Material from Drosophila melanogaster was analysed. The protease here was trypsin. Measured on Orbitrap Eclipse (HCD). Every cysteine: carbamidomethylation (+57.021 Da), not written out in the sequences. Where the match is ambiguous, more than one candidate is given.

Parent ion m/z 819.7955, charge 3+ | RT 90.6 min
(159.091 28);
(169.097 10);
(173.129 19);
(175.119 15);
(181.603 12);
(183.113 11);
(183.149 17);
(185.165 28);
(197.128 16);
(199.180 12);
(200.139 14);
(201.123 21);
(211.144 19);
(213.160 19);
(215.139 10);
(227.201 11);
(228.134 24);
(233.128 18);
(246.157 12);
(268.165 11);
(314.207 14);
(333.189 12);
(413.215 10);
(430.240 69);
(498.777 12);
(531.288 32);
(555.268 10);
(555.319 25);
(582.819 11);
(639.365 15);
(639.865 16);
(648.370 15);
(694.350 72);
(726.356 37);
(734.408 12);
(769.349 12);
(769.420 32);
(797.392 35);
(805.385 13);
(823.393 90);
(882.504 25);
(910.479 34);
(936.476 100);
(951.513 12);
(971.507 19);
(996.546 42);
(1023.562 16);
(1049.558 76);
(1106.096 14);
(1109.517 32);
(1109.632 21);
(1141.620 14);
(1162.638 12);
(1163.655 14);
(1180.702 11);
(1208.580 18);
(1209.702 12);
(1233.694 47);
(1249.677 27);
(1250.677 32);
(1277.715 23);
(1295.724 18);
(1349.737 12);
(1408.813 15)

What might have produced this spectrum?
1. IRTPTEAINLVSLLLEYTPSAR [98%]

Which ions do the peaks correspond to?
y1	175.119
y2	246.157
y3	333.189
y4	430.240
y5	531.288
y6	694.350
y7	823.393
y8	936.476
y9	1049.558
y10	1162.638
y11	1249.677
b7	769.420
b8	882.504
b9	996.546
b9++	498.777
b10	1109.632
b10++	555.319
b12	1295.724
b12++	648.370
b13	1408.813
y4-NH3	413.215
y7-H2O	805.385
b12-H2O	1277.715
b12-H2O++	639.365
int(SL-CO)	173.129
int(SL-H2O)	183.113
int(LV-CO)	185.165
int(IN-CO)	200.139
int(SL)	201.123
int(LV)	213.160
int(IN)	228.134
int(SLL)	314.207
b12-H2O++ isotope	639.865
y11 isotope	1250.677

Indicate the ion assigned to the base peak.
The peak at m/z 936.476 is the ion y8, which here means the last 8 residues (LEYTPSAR), charge 1+.

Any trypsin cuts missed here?
Cleavage did not occur after R2; the total is 1.

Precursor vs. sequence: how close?
Error +0.3 ppm vs. calculated m/z 819.7952.